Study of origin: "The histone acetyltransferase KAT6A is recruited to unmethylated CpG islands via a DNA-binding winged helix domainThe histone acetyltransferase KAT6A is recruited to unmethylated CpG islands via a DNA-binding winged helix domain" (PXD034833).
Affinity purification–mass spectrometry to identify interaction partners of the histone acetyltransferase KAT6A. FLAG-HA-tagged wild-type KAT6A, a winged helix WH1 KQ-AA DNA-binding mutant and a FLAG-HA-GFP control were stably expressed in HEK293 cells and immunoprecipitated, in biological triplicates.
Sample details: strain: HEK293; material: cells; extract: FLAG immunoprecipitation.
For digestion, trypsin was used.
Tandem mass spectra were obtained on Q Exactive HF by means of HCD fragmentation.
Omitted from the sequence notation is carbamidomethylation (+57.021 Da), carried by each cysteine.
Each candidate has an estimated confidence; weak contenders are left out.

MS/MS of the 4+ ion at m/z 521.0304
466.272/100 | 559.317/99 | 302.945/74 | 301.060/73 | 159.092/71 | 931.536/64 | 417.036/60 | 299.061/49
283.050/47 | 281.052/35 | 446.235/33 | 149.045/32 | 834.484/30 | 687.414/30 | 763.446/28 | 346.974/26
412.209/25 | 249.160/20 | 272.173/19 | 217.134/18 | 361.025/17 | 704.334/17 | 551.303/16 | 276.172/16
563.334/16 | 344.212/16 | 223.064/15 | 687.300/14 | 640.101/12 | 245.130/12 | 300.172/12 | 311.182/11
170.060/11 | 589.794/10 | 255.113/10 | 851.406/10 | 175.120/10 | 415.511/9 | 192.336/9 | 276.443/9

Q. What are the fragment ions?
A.
159.092 → immonium W
175.120 → y1
217.134 → int. PF-CO
245.130 → int. PF
272.173 → y2
276.172 → b2
300.172 → int. LW
311.182 → y8^3
344.212 → y6^2
446.235 → y4
466.272 → y8^2
559.317 → y5
687.300 → b6-NH3
687.414 → y6
704.334 → b6
834.484 → y7
851.406 → b7
931.536 → y8

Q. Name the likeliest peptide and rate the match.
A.
1. FKEANNFLWPFKLSSPR, 99%

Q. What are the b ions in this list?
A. b2, b6 and b7.